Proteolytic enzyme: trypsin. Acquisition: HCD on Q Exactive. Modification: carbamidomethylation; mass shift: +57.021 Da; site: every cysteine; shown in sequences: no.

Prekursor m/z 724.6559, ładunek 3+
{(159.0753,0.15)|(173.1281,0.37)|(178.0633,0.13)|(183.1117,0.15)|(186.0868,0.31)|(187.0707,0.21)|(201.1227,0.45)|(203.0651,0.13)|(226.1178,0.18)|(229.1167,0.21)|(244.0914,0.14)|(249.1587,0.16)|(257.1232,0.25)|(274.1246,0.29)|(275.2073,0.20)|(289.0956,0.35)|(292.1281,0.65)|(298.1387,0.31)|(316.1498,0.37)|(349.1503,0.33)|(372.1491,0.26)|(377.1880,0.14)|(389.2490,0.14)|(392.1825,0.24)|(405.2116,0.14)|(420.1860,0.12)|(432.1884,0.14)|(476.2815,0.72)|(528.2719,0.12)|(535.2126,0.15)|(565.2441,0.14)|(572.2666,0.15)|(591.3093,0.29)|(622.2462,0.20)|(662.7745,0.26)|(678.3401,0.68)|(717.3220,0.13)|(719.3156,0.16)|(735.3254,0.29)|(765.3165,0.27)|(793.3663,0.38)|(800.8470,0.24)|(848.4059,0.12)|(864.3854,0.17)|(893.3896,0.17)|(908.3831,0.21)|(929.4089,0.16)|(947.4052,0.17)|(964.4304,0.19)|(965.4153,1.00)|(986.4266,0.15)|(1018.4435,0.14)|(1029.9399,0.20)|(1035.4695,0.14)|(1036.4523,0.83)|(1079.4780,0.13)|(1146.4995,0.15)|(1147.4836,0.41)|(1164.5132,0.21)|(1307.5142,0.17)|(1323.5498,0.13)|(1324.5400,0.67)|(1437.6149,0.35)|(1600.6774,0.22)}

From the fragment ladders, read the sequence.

Precursor m/z 724.6559, charge 3+, neutral mass 2170.946 Da.

y ladder (C-terminus first), start = water + proton (19.018):
y2 275.2073: +256.1895 = a mass that would fit K + K
y3 389.2490: +114.0417 = N
y4 476.2815: +87.0325 = S
y5 591.3093: +115.0278 = a mass that would fit D
y6 678.3401: +87.0308 = S
y7 793.3663: +115.0262 = D
y9 965.4153: +172.0490 = a mass that would fit D + G
y10 1036.4523: +71.0370 = A
y11 1164.5132: +128.0609 = Q
y12 1324.5400: +160.0268 = C(+57.02)
y13 1437.6149: +113.0749 = L/I
y14 1600.6774: +163.0625 = Y
Step from the final y ion to the whole peptide (MH+): 571.28 = a gap, not read here

b series, N-terminal end first, starting from the mass of a proton (1.007):
b2 201.1227: +200.1154 = a mass that would fit L/I + S, or T + V
b3 316.1498: +115.0271 = D
b? 572.2666: +256.1168 = a mass that would fit Q + Q
b? 735.3254: +163.0588 = Y
b? 848.4059: +113.0805 = L/I

From these steps alone: [200.1154 Da]D[256.1168 Da]YLCQA[172.0490 Da]DS[115.0278 Da]SN[256.1895 Da]. Leu and Ile weigh the same, so both are written L.

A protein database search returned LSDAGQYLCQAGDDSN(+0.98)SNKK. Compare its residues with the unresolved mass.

- LS: calculated 200.116, observed 200.1154
- AGQ: calculated 256.117, observed 256.1168
- GD: calculated 172.048, observed 172.0490
- N(+0.98): calculated 115.027, observed 115.0278
- KK: calculated 256.190, observed 256.1895
The whole peptide comes to 2170.944 Da, against 2170.946 measured.

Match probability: 98%
Fragment matches:
y2	275.21
y3	389.25
y4	476.28
y5	591.31
y6	678.34
y7	793.37
y9	965.42
y10	1036.45
y11	1164.51
y12	1324.54
y12^2	662.77
y13	1437.61
y13^2	719.32
y14	1600.68
y14^2	800.85
y16^2	893.39
y18^2	986.43
y19^2	1029.94
b2	201.12
b3	316.15
b6	572.27
b7	735.33
b8	848.41
y9-H2O	947.41
y10-H2O	1018.44
y11-H2O	1146.50
y11-NH3	1147.48
y12-NH3	1307.51
b2-H2O	183.11
b3-H2O	298.14
b7-H2O	717.32
a2	173.13
int(DA-CO)	159.08
int(GQ)	186.09
int(DA)	187.07
int(SD)	203.07
int(DAG)	244.09
int(AGQ)	257.12
int(CQ)	289.10
int(QY)	292.13
int(GQY)	349.15
int(DAGQ)	372.15
int(QYL)	405.21
int(AGQY)	420.19
int(QYLC)	565.24